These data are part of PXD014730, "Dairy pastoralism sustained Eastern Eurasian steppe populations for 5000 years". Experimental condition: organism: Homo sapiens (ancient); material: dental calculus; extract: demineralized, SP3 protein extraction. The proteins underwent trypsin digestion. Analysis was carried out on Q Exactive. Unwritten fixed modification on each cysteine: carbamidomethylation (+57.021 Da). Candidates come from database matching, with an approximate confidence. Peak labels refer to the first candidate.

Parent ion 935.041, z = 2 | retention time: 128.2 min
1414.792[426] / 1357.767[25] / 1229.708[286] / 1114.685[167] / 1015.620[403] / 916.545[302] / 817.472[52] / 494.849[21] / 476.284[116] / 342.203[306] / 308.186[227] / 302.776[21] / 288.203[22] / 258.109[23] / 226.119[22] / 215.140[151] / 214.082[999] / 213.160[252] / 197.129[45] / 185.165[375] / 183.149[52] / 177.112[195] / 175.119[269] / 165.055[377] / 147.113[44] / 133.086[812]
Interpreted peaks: 175.119 -> y1 | 476.284 -> y4 | 817.472 -> y7 | 916.545 -> y8 | 1015.620 -> y9 | 1114.685 -> y10 | 1229.708 -> y11 | 1357.767 -> y12 | 1414.792 -> y13 | 213.160 -> b2 | 342.203 -> b3 | 185.165 -> a2 | 197.129 -> internal IT-H2O | 215.140 -> internal IT
Suggested sequence: LVELGQDVVVLLDSITR 50% or LVELGQDVVVLLDSLTR 50%
These differ only by I and L, which have the same mass.